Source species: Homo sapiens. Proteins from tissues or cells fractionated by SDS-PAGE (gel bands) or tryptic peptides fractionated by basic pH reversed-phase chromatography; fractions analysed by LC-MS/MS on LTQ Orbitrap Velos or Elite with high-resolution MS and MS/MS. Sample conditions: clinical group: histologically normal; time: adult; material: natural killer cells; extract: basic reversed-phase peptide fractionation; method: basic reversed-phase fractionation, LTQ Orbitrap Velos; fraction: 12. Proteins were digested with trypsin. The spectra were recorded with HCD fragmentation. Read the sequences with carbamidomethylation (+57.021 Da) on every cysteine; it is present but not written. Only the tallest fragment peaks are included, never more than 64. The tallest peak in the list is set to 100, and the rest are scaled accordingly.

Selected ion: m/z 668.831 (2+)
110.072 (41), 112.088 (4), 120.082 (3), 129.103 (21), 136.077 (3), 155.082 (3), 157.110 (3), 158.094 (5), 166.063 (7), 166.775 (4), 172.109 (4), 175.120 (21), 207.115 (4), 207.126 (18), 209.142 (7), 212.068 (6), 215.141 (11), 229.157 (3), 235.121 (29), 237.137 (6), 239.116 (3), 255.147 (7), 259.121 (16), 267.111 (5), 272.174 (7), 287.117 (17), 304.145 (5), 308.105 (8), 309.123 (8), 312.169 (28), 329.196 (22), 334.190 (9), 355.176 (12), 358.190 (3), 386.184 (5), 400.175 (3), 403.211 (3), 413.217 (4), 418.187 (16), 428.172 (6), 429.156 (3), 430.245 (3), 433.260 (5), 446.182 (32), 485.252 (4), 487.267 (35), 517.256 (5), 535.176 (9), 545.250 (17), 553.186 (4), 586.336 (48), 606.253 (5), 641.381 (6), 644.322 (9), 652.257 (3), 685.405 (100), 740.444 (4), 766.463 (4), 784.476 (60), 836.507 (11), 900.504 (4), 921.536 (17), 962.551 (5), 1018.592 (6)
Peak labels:
H immonium: 110.072
R-NH3 immonium: 112.088
int(PG): 155.082
y1-H2O: 157.110
y1-NH3: 158.094
y1: 175.120
int(PH-CO): 207.126
int(HV-CO): 209.142
int(PH): 235.121
int(HV): 237.137
y3-NH3: 312.169
y3: 329.196
int(PHV): 334.190
y4-NH3: 413.217
y4: 430.245
int(PHVV): 433.260
y5: 487.267
b4-H2O: 535.176
b4: 553.186
y6: 586.336
b5: 652.257
y7: 685.405
y8-H2O: 766.463
y8: 784.476
y9: 921.536
y10: 1018.592
Putative peptide: [Carbamyl]-N[Deamidated]CPHVVVGTPGR, very high
Calculated mass: 1335.6354 Da; Matched intensity: 63%; Bond coverage: 9 of 11; Source protein: ATP-dependent RNA helicase DDX39A (DDX39A, O00148); Position in protein: 163-174; Observed mass: 1335.647 Da; Residues whose order the peaks leave open: N1-C2, P10-G11